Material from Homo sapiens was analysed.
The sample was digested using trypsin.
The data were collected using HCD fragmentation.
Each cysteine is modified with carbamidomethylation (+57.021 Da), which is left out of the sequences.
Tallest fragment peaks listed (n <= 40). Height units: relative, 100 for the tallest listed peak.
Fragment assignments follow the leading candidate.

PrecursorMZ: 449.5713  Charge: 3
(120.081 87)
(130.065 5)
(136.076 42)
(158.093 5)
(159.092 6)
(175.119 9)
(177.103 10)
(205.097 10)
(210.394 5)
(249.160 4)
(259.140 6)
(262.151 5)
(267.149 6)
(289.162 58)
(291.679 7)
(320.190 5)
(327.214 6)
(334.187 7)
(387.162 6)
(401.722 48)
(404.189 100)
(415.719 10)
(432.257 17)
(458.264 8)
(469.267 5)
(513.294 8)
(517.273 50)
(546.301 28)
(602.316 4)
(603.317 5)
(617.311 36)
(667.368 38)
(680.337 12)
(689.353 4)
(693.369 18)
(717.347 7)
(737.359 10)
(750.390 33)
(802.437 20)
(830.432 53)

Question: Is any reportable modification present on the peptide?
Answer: Yes. Present: deamidation on N9.

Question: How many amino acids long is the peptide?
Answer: It has 12 residues.

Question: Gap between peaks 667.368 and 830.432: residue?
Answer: Here the gap is 163.064, a match for tyrosine (Y) with its residue mass of 163.063.

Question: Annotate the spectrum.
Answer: 175.119 -> y1 +R, 289.162 -> y3 +GG, 404.189 -> y4 +N[+0.9840], 517.273 -> y5 +L, 259.140 -> y5(2+), 680.337 -> y6 +Y, 737.359 -> y7 +G, 617.311 -> y11(2+), 327.214 -> b3 +LGR, 513.294 -> b4 +W, 667.368 -> b6 +PG, 334.187 -> b6(2+), 830.432 -> b7 +Y, 415.719 -> b7(2+), 158.093 -> y1-17, 387.162 -> y4-17, 802.437 -> a7, 136.076 -> imm Y, 159.092 -> imm W

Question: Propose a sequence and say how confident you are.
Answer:
1. LGRWPGYLN[+0.9840]GGR (confidence 0.99)